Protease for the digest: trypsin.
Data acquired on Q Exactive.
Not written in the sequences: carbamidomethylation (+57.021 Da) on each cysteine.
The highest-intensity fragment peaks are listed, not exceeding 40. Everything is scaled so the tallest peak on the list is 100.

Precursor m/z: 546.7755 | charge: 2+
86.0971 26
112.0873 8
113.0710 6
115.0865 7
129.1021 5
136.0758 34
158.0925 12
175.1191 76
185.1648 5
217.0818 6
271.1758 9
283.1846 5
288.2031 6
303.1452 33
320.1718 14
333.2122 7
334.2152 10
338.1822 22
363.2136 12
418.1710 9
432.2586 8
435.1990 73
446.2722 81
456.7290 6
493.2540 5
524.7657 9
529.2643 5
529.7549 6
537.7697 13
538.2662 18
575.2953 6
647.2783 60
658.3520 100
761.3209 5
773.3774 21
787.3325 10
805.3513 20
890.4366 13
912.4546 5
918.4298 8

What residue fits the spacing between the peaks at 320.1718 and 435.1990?
The residue matching the gap of 115.0272 is aspartate (D), residue mass 115.0269.

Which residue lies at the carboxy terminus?
Arginine, i.e. R.

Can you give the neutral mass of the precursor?
Evaluating 2 × (m/z − 1.00728) gives 1091.536 Da.

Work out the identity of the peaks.
mz,ion
658.35,y6
446.27,y4
175.12,y1
435.20,b3
647.28,b5
136.08,Imm-Y
303.15,b2-NH3
86.10,Imm-L/I
773.38,y7
805.35,b7
538.27,p-NH3²⁺
320.17,b2
890.44,a8
537.77,p-H2O²⁺
158.09,y1-NH3
787.33,b7-H2O
271.18,y2-NH3
418.17,b3-NH3
918.43,b8
112.09,Imm-R-NH3
288.20,y2
456.73,y8-NH3²⁺
912.45,y8-NH3

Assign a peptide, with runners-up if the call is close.
YRDPDGTIR
Reliability: almost certain

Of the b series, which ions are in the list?
b2, b3, b5, b7 and b8.

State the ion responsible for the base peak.
The ion observed at m/z 658.3520 is y6. It represents the last 6 residues (PDGTIR), charge 1+.

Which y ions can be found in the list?
y1, y2, y4, y6 and y7.

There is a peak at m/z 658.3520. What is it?
m/z 658.3520: y6, the last 6 residues (PDGTIR), charge 1+.